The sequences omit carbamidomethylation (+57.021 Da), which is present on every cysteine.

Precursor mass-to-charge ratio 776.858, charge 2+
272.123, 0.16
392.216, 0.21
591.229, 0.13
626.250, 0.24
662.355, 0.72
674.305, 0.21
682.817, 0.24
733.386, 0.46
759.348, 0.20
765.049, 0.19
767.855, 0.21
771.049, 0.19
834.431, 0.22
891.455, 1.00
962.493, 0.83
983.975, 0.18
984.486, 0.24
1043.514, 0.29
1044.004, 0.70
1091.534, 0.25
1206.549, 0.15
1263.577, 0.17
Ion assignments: 392.216 = y4, 662.355 = y8, 733.386 = y9 +A, 834.431 = y10 +T, 891.455 = y11 +G, 962.493 = y12 +A, 1091.534 = y13 +E, 1206.549 = y14 +D, 1263.577 = y15 +G, 682.817 = y16++ +T, 591.229 = b6, 674.305 = y16-NH3++, 272.123 = b3-H2O, 767.855 = precursor-H2O++
First choice: TSTGDEAGTAGGGVASSK
Posterior probability: 99%
Runners-up: nothing close
PTMs: none
Chemical formula: C60H101N19O29
Calculated monoisotopic mass: 1551.7013 Da
Explained intensity: 69%
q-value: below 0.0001
Protein match: Uncharacterized protein (MXAN_7133, Q1CWH7)

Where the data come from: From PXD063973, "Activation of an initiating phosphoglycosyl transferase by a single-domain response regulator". The sample originates from Myxococcus xanthus DK 1622. Experimental condition: strain: DK1622 background; material: cells. The digest was prepared with trypsin. Peptides were fragmented with HCD and the spectra were recorded on Orbitrap Exploris 480.